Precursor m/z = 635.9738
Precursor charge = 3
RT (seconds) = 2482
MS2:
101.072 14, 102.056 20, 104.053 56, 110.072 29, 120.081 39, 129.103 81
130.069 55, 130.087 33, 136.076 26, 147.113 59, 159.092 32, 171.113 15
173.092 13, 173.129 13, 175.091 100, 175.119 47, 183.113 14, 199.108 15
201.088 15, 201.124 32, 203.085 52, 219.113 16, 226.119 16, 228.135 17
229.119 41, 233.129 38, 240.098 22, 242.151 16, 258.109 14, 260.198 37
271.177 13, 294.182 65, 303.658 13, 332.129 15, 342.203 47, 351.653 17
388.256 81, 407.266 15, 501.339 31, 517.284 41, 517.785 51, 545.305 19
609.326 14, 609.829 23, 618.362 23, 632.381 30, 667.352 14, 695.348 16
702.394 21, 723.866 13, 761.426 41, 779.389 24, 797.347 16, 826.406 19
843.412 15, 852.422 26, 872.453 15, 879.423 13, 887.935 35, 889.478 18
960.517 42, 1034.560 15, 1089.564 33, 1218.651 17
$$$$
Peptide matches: {"MAEQDNKEAQEMIGALK": 0.99}
Elemental formula: C78H132N22O29S2 | Calculated monoisotopic mass: 1904.8972 Da | Precursor mass error: +1.2 ppm | Backbone bonds with an ion: 14 of 16 | Protein: Cytospin-A (SPECC1L, Q69YQ0) | Location: 522-538 | Protein's organism: Homo sapiens | Observed mass: 1904.900 Da | Stretches of unproven order: D5-N6, G14-A15
Peak labels: 101.072 [imm Q] | 102.056 [imm E] | 104.053 [imm M] | 129.103 [y1-H2O] | 130.087 [y1-NH3] | 147.113 [y1] | 171.113 [internal-IG] | 173.092 [internal-AE-CO] | 175.091 [a2] | 201.088 [internal-AE] | 203.085 [b2] | 240.098 [internal-EQ-H2O] | 242.151 [internal-IGA] | 258.109 [internal-EQ] | 260.198 [y2] | 332.129 [b3] | 388.256 [y4] | 501.339 [y5] | 609.326 [y11²⁺] | 632.381 [y6] | 723.866 [y13²⁺] | 761.426 [y7] | 779.389 [y14-NH3²⁺] | 843.412 [y15-H2O²⁺] | 852.422 [y15²⁺] | 872.453 [y8-NH3] | 879.423 [y16-NH3²⁺] | 887.935 [y16²⁺] | 889.478 [y8] | 960.517 [y9] | 1089.564 [y10]

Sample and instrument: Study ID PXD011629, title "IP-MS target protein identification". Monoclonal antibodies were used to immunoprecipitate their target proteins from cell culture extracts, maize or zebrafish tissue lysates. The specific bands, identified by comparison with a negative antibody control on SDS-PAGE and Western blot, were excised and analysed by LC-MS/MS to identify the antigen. The sample: material: SDS-PAGE gel band of immunoprecipitate; treatment: immunoprecipitation with monoclonal antibody; extract: antibody pull-down, in-gel digest. Protease used: trypsin. Fragmented using HCD.